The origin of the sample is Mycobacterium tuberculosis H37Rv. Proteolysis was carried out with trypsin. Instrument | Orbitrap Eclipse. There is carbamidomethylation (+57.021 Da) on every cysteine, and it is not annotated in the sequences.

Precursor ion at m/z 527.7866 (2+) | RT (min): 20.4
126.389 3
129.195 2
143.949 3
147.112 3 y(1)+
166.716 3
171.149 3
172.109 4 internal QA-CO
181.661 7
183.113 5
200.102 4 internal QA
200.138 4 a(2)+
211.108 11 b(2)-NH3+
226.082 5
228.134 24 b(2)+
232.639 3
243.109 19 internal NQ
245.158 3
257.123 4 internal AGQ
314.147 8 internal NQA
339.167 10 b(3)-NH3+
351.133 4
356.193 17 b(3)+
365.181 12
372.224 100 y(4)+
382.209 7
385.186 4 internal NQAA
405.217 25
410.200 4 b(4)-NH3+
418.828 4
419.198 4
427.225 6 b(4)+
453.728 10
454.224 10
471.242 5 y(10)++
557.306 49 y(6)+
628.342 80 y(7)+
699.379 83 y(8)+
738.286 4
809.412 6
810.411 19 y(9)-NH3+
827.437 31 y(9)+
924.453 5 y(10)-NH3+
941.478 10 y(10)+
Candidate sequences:
1. INQAAGQPGAK, confident
Modified residues: none
Mass error: +1.8 ppm
Matched intensity: 80%
Cleavages seen: 7 of 10
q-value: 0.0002
Protein match: Putative monooxygenase Rv1533 (Rv1533, O06179)
Residues: 319-329
Organism: Mycobacterium tuberculosis
Neutral mass: 1053.559 Da
Residues whose order the peaks leave open: G6-Q7, P8-A10